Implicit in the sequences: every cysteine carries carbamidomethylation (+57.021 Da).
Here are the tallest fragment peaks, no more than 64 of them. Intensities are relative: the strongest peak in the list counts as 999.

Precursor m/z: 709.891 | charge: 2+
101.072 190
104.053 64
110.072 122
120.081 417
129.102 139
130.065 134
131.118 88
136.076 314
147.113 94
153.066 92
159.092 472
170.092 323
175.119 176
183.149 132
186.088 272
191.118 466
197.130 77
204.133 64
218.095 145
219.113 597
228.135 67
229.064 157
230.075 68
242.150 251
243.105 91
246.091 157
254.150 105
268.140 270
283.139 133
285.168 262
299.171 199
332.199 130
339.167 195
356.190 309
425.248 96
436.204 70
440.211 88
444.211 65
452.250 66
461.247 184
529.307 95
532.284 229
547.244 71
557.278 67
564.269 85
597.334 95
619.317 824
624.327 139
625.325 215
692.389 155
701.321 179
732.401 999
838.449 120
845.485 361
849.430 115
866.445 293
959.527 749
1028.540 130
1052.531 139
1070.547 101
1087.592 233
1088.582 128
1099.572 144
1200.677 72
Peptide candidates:
#1 KGTGFQLNQLQGK (prob. 0.80)
Measured neutral mass: 1417.767 Da
Marked peaks:
101.072	Imm-Q
120.081	Imm-F
129.102	y1-18
147.113	y1
204.133	y2
299.171	internal LQG
356.190	internal QLN
619.317	b6
732.401	b7
1070.547	b10-17
1087.592	b10

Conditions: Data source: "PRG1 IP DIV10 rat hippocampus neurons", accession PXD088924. The sample under study is from Rattus norvegicus. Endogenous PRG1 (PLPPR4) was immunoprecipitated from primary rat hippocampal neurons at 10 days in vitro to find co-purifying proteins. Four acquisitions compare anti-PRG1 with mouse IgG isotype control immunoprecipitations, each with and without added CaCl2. Experimental condition: material: primary hippocampal neurons, immunoprecipitate; time: 10 days in vitro. Enzymatic digestion was performed using trypsin. MS instrument: Q Exactive HF-X. Processing: isotope clusters collapsed and converted to charge 1; other peaks left as measured.